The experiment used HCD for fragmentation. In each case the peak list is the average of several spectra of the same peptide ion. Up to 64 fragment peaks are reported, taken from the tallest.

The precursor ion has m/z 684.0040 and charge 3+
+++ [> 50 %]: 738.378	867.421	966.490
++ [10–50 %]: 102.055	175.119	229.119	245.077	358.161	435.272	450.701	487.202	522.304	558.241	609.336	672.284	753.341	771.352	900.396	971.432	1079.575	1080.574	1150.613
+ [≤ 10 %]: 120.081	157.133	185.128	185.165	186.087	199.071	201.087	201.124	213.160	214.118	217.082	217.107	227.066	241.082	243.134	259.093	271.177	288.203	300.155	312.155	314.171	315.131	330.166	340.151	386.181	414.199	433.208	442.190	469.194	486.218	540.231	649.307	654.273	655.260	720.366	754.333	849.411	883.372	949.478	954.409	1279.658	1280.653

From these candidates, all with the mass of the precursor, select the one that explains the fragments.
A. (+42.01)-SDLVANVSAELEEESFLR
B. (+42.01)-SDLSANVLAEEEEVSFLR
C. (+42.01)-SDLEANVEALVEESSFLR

The answer is C, (+42.01)-SDLEANVEALVEESSFLR.

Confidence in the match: 99%
Peak identities:
- a1, 102.055
- imm(F), 120.081
- int. AL-CO, 157.133
- y1, 175.119
- int. AL, 185.128
- int. LV-CO, 185.165
- int. AN, 186.087
- int. EA, 201.087
- int. DL-CO, 201.124
- int. LV, 213.160
- int. NV, 214.118
- a2, 217.082
- b2-H2O, 227.066
- int. DL, 229.119
- int. EE-H2O, 241.082
- int. LE, 243.134
- b2, 245.077
- int. EE, 259.093
- y2-NH3, 271.177
- y2, 288.203
- int. VEA, 300.155
- int. LEA, 314.171
- int. EAN, 315.131
- a3, 330.166
- b3-H2O, 340.151
- b3, 358.161
- int. EANV, 414.199
- y3, 435.272
- b4-H2O, 469.194
- b4, 487.202
- y4, 522.304
- b5-H2O, 540.231
- b5, 558.241
- y5, 609.336
- b6-H2O, 654.273
- b6-NH3, 655.260
- b6, 672.284
- y6-H2O, 720.366
- y6, 738.378
- b7-H2O, 753.341
- b7-NH3, 754.333
- b7, 771.352
- y7-H2O, 849.411
- y7, 867.421
- b8-NH3, 883.372
- b8, 900.396
- b9-NH3, 954.409
- y8, 966.490
- b9, 971.432
- y9, 1079.575
- y9 13C, 1080.574
- y10, 1150.613
- y11, 1279.658
- y11 13C, 1280.653